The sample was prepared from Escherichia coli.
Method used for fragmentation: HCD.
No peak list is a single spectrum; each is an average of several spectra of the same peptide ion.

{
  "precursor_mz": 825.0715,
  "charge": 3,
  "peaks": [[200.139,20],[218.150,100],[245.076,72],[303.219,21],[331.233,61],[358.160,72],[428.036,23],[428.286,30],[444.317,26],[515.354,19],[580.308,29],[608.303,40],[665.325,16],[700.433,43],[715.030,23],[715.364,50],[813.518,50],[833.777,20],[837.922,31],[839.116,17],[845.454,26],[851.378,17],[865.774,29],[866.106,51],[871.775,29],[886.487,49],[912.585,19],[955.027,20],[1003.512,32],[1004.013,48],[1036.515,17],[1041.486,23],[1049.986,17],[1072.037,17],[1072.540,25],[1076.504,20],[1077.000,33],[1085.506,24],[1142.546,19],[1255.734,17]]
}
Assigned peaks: 218.150 is y2, 331.233 is y3, 444.317 is y4, 515.354 is y5, 700.433 is y7, 813.518 is y8, 912.585 is y9, 245.076 is b2, 358.160 is b3, 608.303 is b5, 665.325 is b6, 200.139 is y2-H2O, 580.308 is a5
Sequence: EDLLHGGAH[Phospho]KT[Phospho]NQVLGQALLAK
How sure: 99%
Other possibilities: none close
Elemental formula: C101H171N31O37P2
Calculated monoisotopic mass: 2472.1927 Da
Intensity explained: 44%
Bonds covered: 11 of 21
From protein: Tryptophan synthase beta chain (trpB, P0A879)
Protein positions: 78-99
Stretches of unproven order: E1-D2, L4-H5, G7-Q13, G16-Q17, A21-K22